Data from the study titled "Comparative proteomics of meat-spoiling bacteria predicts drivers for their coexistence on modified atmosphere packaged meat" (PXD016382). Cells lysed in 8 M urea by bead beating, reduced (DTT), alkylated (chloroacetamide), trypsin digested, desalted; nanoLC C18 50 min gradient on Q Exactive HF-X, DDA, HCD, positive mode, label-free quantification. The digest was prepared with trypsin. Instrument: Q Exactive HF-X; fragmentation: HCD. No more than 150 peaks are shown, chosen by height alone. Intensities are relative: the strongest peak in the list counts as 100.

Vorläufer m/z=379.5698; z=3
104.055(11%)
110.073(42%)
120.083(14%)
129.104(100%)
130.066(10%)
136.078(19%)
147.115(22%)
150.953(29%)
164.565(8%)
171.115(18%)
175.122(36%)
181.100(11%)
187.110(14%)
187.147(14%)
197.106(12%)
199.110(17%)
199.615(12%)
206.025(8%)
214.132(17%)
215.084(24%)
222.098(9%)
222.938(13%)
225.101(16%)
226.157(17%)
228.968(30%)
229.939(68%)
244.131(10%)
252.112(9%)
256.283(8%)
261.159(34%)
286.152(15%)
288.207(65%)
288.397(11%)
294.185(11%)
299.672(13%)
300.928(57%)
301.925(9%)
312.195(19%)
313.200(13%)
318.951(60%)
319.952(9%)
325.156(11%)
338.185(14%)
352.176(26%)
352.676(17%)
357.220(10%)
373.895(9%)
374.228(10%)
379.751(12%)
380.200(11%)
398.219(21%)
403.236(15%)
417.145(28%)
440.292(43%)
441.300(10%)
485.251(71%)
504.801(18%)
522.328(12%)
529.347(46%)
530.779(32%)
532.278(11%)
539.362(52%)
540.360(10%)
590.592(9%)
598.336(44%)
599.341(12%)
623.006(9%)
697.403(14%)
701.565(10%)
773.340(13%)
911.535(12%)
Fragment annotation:
147.115: y1
261.159: y2
398.219: y3
199.615: y3²⁺
485.251: y4
598.336: y5
299.672: y5²⁺
697.403: y6
911.535: y8
504.801: y9²⁺
226.157: b2
440.292: b4
539.362: b5
129.104: y1-H2O
244.131: y2-NH3
522.328: b5-NH3
373.895: p-NH3³⁺
294.185: int. PTL-H2O
312.195: int. PTL
338.185: int. LSH
110.073: imm(H)
374.228: p-NH3³⁺+i
599.341: y5+i
Proposed sequence: KPTLVLSHNK - high
Mods: none; Monoisotopic mass: 1135.6713 Da; Explained intensity: 40%; Cleavages seen: 8 of 9; Observed mass: 1135.688 Da; Residues whose order the peaks leave open: T3-L4